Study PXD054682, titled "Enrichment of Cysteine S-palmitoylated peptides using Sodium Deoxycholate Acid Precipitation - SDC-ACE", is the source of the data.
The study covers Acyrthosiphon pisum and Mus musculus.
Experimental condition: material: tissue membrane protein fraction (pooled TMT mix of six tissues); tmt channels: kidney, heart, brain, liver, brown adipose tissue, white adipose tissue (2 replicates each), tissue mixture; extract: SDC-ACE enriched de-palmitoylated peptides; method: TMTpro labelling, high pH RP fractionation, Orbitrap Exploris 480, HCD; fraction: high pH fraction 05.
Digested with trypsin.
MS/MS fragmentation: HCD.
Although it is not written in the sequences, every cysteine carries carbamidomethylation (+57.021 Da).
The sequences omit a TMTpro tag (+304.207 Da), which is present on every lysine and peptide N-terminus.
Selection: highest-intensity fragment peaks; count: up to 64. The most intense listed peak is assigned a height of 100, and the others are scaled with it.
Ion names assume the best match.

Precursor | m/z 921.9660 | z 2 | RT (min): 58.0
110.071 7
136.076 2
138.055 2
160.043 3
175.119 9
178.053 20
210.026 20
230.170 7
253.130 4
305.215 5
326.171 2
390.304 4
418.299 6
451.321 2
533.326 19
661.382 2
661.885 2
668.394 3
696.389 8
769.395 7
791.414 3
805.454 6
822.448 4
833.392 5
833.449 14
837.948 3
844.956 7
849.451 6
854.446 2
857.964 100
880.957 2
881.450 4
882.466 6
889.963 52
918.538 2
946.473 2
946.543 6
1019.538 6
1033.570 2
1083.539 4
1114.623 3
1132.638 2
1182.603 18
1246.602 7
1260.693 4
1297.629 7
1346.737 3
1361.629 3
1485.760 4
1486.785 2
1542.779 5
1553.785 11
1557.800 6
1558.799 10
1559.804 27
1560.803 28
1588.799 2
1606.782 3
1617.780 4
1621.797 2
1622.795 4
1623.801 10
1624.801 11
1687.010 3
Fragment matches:
ion	m/z
imm. H	110.07
imm. Y	136.08
y1	175.12
whole tag	305.22
a1	390.30
b1	418.30
b2	533.33
a3	668.39
b3	696.39
a4	805.45
y7-64	833.39
b4	833.45
precursor-64(2+)	889.96
y8-64	946.47
b6	1033.57
y9-64	1083.54
b7-18	1114.62
b7	1132.64
y10-64	1246.60
b8	1260.69
y11-64	1361.63
Proposed sequence: LDYHISVQNM(+15.99)M(+15.99)R, probability 99%
Chemical formula: C72[13C]7H128N20[15N]2O24S2 | Calculated mass: 1841.9089 Da | Explained intensity: 31% | Backbone bonds with an ion: 8 of 11 | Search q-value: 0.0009 | From protein: ATP synthase peripheral stalk subunit b, mitochondrial (Atp5pb, Q9CQQ7) | Observed mass: 1841.917 Da | Residues whose order the peaks leave open: I5-S6, N9-M11